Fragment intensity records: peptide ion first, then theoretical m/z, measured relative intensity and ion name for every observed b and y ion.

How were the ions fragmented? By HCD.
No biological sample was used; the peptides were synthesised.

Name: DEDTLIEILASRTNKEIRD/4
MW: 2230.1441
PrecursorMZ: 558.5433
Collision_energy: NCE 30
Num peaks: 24
134.045 10 y1
245.077 36 b2
360.104 10 b3
403.230 9 y3
434.909 13 y11+++
461.151 10 b4
472.604 4 y12+++
515.618 5 y13+++
532.273 5 y4
553.313 26 y14+++
559.799 22 y9++
574.235 9 b5
591.007 9 y15+++
595.318 89 y10++
624.690 7 y16+++
651.860 100 y11++
663.032 18 y17+++
687.320 5 b6
708.402 61 y12++
772.923 98 y13++
774.410 12 y6
816.362 8 b7
829.465 44 y14++
886.007 9 y15++

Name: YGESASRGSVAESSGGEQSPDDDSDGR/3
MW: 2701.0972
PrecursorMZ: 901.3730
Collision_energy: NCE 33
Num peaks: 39
175.119 6 y1
221.092 12 b2
232.140 67 y2
347.167 6 y3
350.135 7 b3
434.199 37 y4
437.167 2 b4
438.670 19 y8++
448.199 3 b9++
482.186 3 y9++
546.215 4 y10++
549.226 31 y5
597.773 4 b12++
664.253 37 y6
751.337 6 b7
779.280 21 y7
808.358 3 b8
876.333 100 y8
895.390 10 b9
963.365 47 y9
994.459 19 b10
1065.496 20 b11
1077.446 2 b22++
1091.424 11 y10
1097.958 3 y22++
1176.992 3 y24++
1194.539 24 b12
1220.466 4 y11
1270.024 2 y26++
1277.488 7 y12
1281.571 8 b13
1334.509 10 y13
1368.603 5 b14
1421.541 5 y14
1425.624 4 b15
1482.646 6 b16
1508.573 2 y15
1611.688 7 b17
1739.747 2 b18

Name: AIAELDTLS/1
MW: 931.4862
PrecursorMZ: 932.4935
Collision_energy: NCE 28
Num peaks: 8
185.128 7 b2
385.208 47 b4
498.292 24 b5
548.293 9 y5
613.319 31 b6
714.367 100 b7
748.372 10 y7
827.451 63 b8

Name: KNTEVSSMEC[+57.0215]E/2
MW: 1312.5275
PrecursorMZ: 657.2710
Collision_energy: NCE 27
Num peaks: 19
148.060 23 y1
243.145 3 b2
308.091 100 y2
344.193 3 b3
437.134 12 y3
439.208 1 b8++
473.235 10 b4
503.729 8 b9++
568.174 7 y4
572.304 37 b5
583.744 4 b10++
655.206 5 y5
659.336 12 b6
742.238 14 y6
746.368 13 b7
841.307 3 y7
877.408 24 b8
1006.451 56 b9
1166.482 10 b10

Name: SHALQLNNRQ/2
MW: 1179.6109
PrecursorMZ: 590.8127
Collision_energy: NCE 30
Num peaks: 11
147.076 45 y1
225.098 100 b2
296.135 55 b3
409.219 16 b4
517.778 11 b9++
531.263 15 y4
547.297 14 y9++
644.347 31 y5
772.406 30 y6
885.490 57 y7
956.527 89 y8

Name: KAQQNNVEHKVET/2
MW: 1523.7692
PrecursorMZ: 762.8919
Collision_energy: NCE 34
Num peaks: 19
120.066 2 y1
200.139 7 b2
328.198 8 b3
476.271 21 y4
525.260 16 b9++
570.299 2 b5
589.307 100 b10++
613.330 15 y5
638.841 68 b11++
684.342 5 b6
703.363 41 b12++
742.373 4 y6
783.411 7 b7
912.453 28 b8
1049.512 34 b9
1069.527 4 y9
1177.607 5 b10
1197.586 2 y10
1396.682 4 y12

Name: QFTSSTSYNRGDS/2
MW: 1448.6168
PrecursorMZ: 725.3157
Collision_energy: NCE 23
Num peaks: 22
106.050 5 y1
221.077 5 y2
276.134 68 b2
377.182 19 b3
434.199 11 y4
464.214 6 b4
537.228 9 y10++
548.242 34 y5
551.246 6 b5
586.770 10 b10++
587.752 18 y11++
615.281 8 b11++
652.294 6 b6
661.286 5 y12++
672.794 36 b12++
711.306 43 y6
798.338 73 y7
899.385 63 y8
986.417 54 y9
1073.449 52 y10
1174.497 100 y11
1321.566 6 y12

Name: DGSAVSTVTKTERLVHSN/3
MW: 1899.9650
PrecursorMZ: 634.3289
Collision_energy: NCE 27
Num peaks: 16
133.061 15 y1
173.056 9 b2
220.093 6 y2
260.088 18 b3
331.125 21 b4
357.152 9 y3
430.193 12 b5
592.823 6 y10++
642.357 9 y11++
692.881 15 y12++
736.397 100 y13++
772.918 3 b15++
785.931 52 y14++
821.450 30 y15++
841.447 9 b16++
864.966 12 y16++

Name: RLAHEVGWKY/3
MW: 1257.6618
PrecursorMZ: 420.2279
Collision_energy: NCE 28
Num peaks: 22
182.081 48 y1
239.648 65 b4++
270.192 2 b2
277.142 2 y4++
304.169 100 b5++
310.176 30 y2
326.676 2 y5++
341.230 44 b3
353.703 28 b6++
382.214 52 b7++
459.727 2 y7++
475.254 14 b8++
478.288 55 b4
496.255 4 y3
539.301 8 b9++
553.277 21 y4
607.331 21 b5
652.345 12 y5
706.399 8 b6
763.421 30 b7
781.388 5 y6
949.500 11 b8

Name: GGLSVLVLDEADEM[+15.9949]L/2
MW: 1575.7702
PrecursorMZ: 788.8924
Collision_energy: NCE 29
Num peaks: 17
132.102 22 y1
228.134 25 b3
279.137 100 y2
315.166 24 b4
408.180 33 y3
414.235 36 b5
523.207 25 y4
527.319 55 b6
594.244 23 y5
626.387 49 b7
723.287 8 y6
739.471 15 b8
838.313 21 y7
951.398 53 y8
1050.466 14 y9
1163.550 8 y10
1298.647 7 b13

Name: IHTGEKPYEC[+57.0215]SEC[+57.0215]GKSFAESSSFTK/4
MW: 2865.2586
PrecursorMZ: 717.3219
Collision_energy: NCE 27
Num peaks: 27
147.113 6 y1
248.160 6 y2
251.150 61 b2
352.198 11 b3
395.229 3 y3
569.293 6 y5
604.591 3 y16+++
621.938 3 b16+++
656.325 11 y6
716.314 6 b12++
718.330 8 y13++
766.665 3 b20+++
785.368 11 y7
796.329 3 b13++
824.840 6 b14++
826.367 6 y15++
839.030 17 y22+++
856.405 14 y8
872.712 100 y23+++
873.709 36 b23+++
888.888 3 b15++
906.382 8 y16++
907.392 6 b24+++
970.904 3 y17++
1003.473 6 y9
1090.505 14 y10
1100.962 17 y19++

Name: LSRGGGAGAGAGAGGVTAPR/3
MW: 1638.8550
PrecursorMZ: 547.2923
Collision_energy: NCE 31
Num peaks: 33
175.119 2 y1
272.172 10 y2
328.677 2 b8++
329.188 1 y7++
343.209 11 y3
364.196 7 b9++
364.706 1 y8++
392.707 21 b10++
428.225 12 b11++
444.257 51 y4
456.736 21 b12++
457.246 9 y11++
492.254 3 b13++
520.765 4 b14++
543.325 10 y5
549.276 3 b15++
599.326 4 b7
600.346 31 y6
649.334 1 b17++
656.347 13 b8
657.368 100 y7
720.377 1 y18++
727.385 17 b9
728.405 22 y8
784.406 39 b10
785.426 62 y9
855.443 18 b11
856.464 8 y10
912.465 21 b12
913.485 12 y11
983.502 5 b13
1040.523 2 b14
1097.545 7 b15

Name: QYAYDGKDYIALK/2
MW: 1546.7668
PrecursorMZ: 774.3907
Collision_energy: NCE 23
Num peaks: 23
147.113 75 y1
260.197 50 y2
292.129 100 b2
331.234 62 y3
363.166 88 b3
593.311 25 y10++
607.381 38 y5
609.277 12 b10++
628.830 88 y11++
641.257 25 b5
644.796 38 b11++
701.338 25 b12++
710.361 62 y12++
722.408 25 y6
850.503 12 y7
907.525 88 y8
941.400 25 b8
1022.552 88 y9
1185.615 88 y10
1217.547 25 b10
1256.652 100 y11
1288.584 25 b11
1401.668 12 b12

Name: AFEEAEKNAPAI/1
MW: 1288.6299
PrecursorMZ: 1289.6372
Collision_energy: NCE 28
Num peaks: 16
219.113 3 b2
300.192 5 y3
348.155 6 b3
371.229 3 y4
477.198 9 b4
548.235 16 b5
613.367 19 y6
677.278 23 b6
742.409 7 y7
805.373 9 b7
813.446 4 y8
919.416 40 b8
942.489 3 y9
990.453 100 b9
1087.505 3 b10
1158.543 6 b11